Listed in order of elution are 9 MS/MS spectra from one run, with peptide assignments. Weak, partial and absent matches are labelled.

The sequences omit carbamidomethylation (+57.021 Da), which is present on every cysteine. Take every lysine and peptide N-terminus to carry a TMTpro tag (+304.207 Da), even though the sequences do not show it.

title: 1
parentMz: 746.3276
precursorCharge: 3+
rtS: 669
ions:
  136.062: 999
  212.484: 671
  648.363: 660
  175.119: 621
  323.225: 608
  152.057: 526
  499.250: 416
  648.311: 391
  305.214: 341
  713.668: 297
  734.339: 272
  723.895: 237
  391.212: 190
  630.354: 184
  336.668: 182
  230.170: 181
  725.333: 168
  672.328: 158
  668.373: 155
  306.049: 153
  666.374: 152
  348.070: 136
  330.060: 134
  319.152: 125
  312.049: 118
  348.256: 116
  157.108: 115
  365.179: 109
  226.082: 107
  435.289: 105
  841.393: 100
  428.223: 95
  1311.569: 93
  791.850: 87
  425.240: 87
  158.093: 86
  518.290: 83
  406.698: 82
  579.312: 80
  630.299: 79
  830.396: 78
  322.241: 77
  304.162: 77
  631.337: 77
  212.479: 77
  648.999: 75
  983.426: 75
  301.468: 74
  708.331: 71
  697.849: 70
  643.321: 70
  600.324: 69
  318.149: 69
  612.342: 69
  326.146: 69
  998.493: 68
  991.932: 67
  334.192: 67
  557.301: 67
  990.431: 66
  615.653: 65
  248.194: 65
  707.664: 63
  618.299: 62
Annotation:
y1 +R	175.12
y6++	334.19
y7++ +N	391.21
y9++ +SE	499.25
b2 +HD	557.30
b3 +D	672.33
b3++	336.67
b4++ +G	365.18
b5 +T	830.40
y1-H2O	157.11
y1-NH3	158.09
y5-NH3	579.31
y14-H3PO4++	734.34
y15-H3PO4++	791.85
b5-H2O++	406.70
p-H3PO4+++	713.67
intact tag	305.21
Candidate peptides: {"HDDGTQS[+79.9663]DSENAGAHRR": "60%", "HDDGT[+79.9663]QSDSENAGAHRR": "35%"}
Localization is not certain.
Neutral mass: 2235.961 Da

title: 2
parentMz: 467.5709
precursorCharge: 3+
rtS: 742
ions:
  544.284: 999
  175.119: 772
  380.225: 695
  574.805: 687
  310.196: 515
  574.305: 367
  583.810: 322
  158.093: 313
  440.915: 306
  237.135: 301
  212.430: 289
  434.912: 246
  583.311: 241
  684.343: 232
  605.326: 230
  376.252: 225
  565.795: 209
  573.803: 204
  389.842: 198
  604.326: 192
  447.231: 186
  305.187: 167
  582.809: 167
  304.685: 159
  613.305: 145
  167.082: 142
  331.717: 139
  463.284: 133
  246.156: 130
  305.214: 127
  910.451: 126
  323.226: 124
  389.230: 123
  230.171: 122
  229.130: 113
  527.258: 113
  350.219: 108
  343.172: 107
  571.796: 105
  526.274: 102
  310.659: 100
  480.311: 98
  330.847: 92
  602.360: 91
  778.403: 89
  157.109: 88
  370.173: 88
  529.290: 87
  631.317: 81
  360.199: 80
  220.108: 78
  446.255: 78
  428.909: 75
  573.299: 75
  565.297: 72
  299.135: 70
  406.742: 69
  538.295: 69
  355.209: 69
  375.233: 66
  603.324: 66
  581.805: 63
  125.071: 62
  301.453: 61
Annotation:
y1 +R	175.12
y2 +A	246.16
y3 +N	360.20
y4 +S	447.23
y5 +P	544.28
b1 +A	376.25
b2 +S	463.28
b3++ +R	310.20
y1-H2O	157.11
y1-NH3	158.09
y2-NH3	229.13
y3-NH3	343.17
y5-H2O	526.27
y5-NH3	527.26
y6-H3PO4	613.31
y7-H3PO4	684.34
b3-NH3	602.36
b5-H3PO4++	380.23
b8-H3PO4++	529.29
p-H3PO4+++	434.91
internal PSN	299.14
internal PSNA	370.17
intact tag	305.21
Candidate peptides: {"ASRAS[+79.9663]PSNAR": "99%"}
Theoretical neutral mass: 1399.6894 Da
Neutral mass: 1399.691 Da

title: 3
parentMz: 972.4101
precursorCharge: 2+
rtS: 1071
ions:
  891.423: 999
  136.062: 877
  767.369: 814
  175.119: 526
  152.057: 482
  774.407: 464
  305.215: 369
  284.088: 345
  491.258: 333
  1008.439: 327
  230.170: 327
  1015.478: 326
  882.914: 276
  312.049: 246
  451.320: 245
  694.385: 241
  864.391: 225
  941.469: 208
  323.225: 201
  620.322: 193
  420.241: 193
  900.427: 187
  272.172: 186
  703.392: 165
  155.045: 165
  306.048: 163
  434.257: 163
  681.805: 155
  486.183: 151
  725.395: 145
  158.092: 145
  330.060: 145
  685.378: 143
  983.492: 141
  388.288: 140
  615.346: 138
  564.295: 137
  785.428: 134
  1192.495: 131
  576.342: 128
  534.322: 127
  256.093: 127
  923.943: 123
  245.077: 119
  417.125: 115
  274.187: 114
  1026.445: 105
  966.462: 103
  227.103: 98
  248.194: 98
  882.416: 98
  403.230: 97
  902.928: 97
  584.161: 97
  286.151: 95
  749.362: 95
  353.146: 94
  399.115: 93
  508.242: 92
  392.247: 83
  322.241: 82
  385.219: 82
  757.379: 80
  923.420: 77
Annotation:
y1 +R	175.12
y5	491.26
y7 +FE	767.37
b1 +D	420.24
b2 +R	576.34
y1-NH3	158.09
y3-NH3	286.15
y7-H2O	749.36
y8-H2O	864.39
y10-H3PO4	1008.44
b4-CH4SO	774.41
a1	392.25
p-H3PO4++	923.42
intact tag	305.22
Candidate peptides: {"DRM[+15.9949]DGS[+79.9663]DFESTGAR": "90%"}
Theoretical neutral mass: 1942.8053 Da
Neutral mass: 1942.806 Da

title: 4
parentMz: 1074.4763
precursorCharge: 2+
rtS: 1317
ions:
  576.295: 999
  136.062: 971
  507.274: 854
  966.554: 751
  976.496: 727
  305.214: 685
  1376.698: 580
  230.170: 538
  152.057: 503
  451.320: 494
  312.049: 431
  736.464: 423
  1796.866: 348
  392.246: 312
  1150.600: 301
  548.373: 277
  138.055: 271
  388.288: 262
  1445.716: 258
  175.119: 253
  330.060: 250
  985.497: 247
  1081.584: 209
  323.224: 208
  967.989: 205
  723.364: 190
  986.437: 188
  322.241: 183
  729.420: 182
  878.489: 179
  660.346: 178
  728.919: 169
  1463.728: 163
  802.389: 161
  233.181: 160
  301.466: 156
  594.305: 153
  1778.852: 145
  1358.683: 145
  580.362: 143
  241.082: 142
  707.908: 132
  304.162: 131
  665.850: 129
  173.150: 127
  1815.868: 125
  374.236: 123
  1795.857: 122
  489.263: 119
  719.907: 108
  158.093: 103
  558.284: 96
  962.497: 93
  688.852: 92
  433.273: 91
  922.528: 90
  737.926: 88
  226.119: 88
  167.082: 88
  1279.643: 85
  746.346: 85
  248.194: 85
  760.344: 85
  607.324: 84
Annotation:
y1 +K	451.32
y2 +E	580.36
y3 +R	736.46
y5 +TE	966.55
y6 +D	1081.58
b1 +S	392.25
b2 +D	507.27
y7-H3PO4	1150.60
y8-H3PO4	1279.64
y9-H3PO4	1376.70
y9-H3PO4++	688.85
b2-H2O	489.26
b3-H3PO4	576.30
b5-H3PO4	802.39
intact tag	305.21
Candidate peptides: {"SDS[+79.9663]PES[+79.9663]DTEREK": "99%"}
Theoretical neutral mass: 2146.9318 Da
Neutral mass: 2146.938 Da

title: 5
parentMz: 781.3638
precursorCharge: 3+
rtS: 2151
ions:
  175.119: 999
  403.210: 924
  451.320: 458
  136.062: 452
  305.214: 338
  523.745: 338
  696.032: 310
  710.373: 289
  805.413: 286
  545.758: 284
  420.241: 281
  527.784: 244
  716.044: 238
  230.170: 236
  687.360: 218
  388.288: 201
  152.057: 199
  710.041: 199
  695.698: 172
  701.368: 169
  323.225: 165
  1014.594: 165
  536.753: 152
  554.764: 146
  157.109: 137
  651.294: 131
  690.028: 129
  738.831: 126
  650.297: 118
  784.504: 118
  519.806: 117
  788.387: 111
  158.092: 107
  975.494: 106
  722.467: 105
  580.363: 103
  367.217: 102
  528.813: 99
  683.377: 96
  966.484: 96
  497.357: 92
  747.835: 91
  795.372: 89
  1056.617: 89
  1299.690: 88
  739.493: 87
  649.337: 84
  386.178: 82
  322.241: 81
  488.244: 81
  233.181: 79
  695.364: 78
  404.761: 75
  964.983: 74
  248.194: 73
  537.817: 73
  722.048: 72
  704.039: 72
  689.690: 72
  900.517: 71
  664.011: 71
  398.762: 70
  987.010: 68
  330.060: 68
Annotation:
y1 +R	175.12
b1 +D	420.24
b5	805.41
b5++	403.21
y1-H2O	157.11
y1-NH3	158.09
y6-H3PO4	739.49
y9-H3PO4	1056.62
y9-H3PO4++	528.81
b5-NH3	788.39
b7-H3PO4	975.49
b7-H3PO4++	488.24
b8-H3PO4++	545.76
internal RGGD	386.18
intact tag	305.21
Candidate peptides: {"DRGGDTS[+79.9663]DTESS[+79.9663]IIIRR": "45%", "DRGGDT[+79.9663]SDTESS[+79.9663]IIIRR": "15%", "DRGGDTS[+79.9663]DTES[+79.9663]SIIIRR": "15%", "DRGGDT[+79.9663]SDTES[+79.9663]SIIIRR": "5%", "another sequence or form": "20%"}
Localization is not certain.
Neutral mass: 2341.070 Da

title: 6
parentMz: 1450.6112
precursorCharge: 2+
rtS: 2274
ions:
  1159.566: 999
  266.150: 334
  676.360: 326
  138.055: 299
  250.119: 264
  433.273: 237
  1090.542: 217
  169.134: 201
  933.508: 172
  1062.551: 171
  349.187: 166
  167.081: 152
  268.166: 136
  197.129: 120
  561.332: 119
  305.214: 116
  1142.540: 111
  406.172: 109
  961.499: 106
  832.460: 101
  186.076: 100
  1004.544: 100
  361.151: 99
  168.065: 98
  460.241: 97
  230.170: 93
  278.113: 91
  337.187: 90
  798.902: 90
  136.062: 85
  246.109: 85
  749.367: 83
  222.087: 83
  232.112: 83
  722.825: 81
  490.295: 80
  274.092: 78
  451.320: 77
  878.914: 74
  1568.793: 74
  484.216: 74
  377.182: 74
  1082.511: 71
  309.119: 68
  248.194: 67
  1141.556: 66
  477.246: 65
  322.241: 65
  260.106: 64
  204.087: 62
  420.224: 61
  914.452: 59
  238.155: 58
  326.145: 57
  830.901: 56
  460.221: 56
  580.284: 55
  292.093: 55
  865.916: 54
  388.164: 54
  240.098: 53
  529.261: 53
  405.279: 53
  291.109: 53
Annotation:
y5	460.24
b1 +Q	433.27
b2 +G	490.30
b3 +A	561.33
b4 +D	676.36
b5 +R	832.46
b6 +E	961.50
b7 +E	1090.54
y3-H2O	246.11
y6-H3PO4	529.26
b8-H3PO4	1159.57
b13-H3PO4++	830.90
a1	405.28
a6	933.51
a7	1062.55
internal PVA	268.17
internal CVQ	388.16
intact tag	305.21
Candidate peptides: {"QGADREES[+79.9663]PM[+15.9949]TGVCVQQS[+79.9663]PVASS": "90%", "QGADREES[+79.9663]PM[+15.9949]TGVCVQQSPVAS[+79.9663]S": "5%"}
Localization is not certain.
Theoretical neutral mass: 2899.2091 Da
Neutral mass: 2899.208 Da

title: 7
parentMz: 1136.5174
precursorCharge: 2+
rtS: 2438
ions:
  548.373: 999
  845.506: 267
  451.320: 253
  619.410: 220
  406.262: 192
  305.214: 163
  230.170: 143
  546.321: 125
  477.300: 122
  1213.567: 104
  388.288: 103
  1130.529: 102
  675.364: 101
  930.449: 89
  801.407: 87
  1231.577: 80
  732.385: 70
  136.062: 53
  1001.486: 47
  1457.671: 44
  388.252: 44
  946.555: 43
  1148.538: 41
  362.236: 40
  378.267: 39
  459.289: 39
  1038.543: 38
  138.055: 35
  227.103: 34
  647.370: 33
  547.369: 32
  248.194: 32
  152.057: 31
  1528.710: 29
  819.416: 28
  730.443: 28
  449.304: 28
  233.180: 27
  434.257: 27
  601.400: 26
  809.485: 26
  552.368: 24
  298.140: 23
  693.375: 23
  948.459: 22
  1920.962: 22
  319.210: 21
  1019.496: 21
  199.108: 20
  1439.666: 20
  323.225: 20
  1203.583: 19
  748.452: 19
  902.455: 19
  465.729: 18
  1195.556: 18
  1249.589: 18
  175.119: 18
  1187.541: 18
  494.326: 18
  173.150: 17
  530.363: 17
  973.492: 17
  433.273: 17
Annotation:
y1 +K	451.32
y2 +P	548.37
y3 +A	619.41
y4 +E	748.45
y5 +P	845.51
b1 +T	406.26
b2 +A	477.30
y2-H2O	530.36
y3-H2O	601.40
y4-H2O	730.44
b2-H2O	459.29
b3-H3PO4	546.32
b4-H3PO4	675.36
b5-H3PO4	732.39
b6-H3PO4	819.42
b7-H3PO4	948.46
b8-H3PO4	1019.50
b9-H3PO4	1148.54
a1	378.27
a2	449.30
internal PE-CO	199.11
internal PE	227.10
internal PEA	298.14
intact tag	305.21
Candidate peptides: {"TAS[+79.9663]EGSEAET[+79.9663]PEAPK": "75%", "TASEGS[+79.9663]EAET[+79.9663]PEAPK": "20%"}
Localization is not certain.
Neutral mass: 2271.020 Da

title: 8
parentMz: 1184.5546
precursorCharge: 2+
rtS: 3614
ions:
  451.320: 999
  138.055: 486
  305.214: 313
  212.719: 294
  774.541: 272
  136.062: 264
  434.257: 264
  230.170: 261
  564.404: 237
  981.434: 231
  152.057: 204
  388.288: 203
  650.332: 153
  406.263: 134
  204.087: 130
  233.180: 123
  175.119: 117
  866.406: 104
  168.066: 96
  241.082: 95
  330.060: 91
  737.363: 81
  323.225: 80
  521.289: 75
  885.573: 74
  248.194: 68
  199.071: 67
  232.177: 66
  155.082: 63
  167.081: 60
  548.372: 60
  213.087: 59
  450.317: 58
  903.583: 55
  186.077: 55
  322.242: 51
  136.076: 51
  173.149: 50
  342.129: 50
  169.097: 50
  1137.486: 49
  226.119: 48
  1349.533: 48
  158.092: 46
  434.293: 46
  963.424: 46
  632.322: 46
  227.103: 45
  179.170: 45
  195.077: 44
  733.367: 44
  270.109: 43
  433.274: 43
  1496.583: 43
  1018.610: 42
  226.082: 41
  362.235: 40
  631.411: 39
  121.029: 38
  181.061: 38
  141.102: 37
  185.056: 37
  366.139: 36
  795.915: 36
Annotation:
y1 +K	451.32
y2 +I	564.40
y4 +PL	774.54
y5 +E	903.58
y6 +D	1018.61
b1 +E	434.26
b2 +S	521.29
b3 +E	650.33
b4 +S	737.36
b5 +E	866.41
b6 +D	981.43
y1-NH3	434.29
y5-H2O	885.57
b3-H2O	632.32
b6-H2O	963.42
b8-H3PO4	1137.49
b11-H3PO4	1496.58
a1	406.26
internal EP	227.10
internal DEP	342.13
intact tag	305.21
Candidate peptides: {"ESESEDSS[+79.9663]DDEPLIK": "65%", "ESESEDS[+79.9663]SDDEPLIK": "35%"}
Localization is not certain.
Neutral mass: 2367.095 Da

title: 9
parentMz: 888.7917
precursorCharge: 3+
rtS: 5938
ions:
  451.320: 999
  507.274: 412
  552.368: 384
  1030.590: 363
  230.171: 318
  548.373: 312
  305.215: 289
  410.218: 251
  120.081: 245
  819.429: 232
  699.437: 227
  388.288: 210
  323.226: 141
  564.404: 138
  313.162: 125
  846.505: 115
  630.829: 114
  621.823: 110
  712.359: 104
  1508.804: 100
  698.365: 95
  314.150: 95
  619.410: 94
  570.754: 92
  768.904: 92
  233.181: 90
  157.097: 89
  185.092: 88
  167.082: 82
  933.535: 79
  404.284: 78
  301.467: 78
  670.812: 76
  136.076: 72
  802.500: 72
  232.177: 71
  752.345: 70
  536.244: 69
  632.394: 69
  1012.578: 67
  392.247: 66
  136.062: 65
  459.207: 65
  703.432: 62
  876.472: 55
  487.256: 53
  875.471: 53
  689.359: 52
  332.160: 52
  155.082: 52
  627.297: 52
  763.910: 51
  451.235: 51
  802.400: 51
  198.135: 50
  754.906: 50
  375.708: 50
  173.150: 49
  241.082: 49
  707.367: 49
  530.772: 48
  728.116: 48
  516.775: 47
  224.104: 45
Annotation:
y1 +K	451.32
y2 +T	552.37
y3 +F	699.44
y4 +F	846.51
y5 +S	933.54
y6 +P	1030.59
b1 +S	392.25
b2 +D	507.27
b4++ +SR	375.71
b5++ +S[+79.9663]	459.21
b7++ +PG	536.24
y6-H2O	1012.58
b5-H3PO4	819.43
b5-H3PO4++	410.22
b7-H3PO4++	487.26
b8-H3PO4++	530.77
b8-H2O++	570.75
b9-H2O++	627.30
b10-H3PO4++	630.83
b10-H2O++	670.81
b11-H3PO4++	712.36
b11-H2O++	752.35
b12-H3PO4++	768.90
internal PG	155.08
internal PS-CO	157.10
internal PS-H2O	167.08
internal PS	185.09
internal PSF-H2O	314.15
internal PSF	332.16
imm. F	120.08
imm. Y	136.08
intact tag	305.22
Candidate peptides: {"SDSRS[+79.9663]PGSISYLPSFFTK": "98%"}
Theoretical neutral mass: 2663.3493 Da
Neutral mass: 2663.353 Da

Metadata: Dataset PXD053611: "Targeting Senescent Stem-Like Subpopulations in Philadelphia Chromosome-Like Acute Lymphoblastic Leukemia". The sample originates from Mus musculus. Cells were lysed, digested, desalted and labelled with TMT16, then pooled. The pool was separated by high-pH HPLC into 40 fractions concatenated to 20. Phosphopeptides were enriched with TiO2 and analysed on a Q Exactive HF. Sample conditions: run type: fraction series; material: leukemia cells from xenograft; health: CRLF2-rearranged Ph-like B-cell acute lymphoblastic leukemia; treatment: ruxolitinib in vivo; extract: TiO2 phosphopeptide enrichment; mixed channels: ruxolitinib 0, 3, 7, 28, 56 days in two xenograft models; fraction: 6. The protein sample was treated with trypsin for digestion. Instrument: Q Exactive HF; fragmentation: HCD.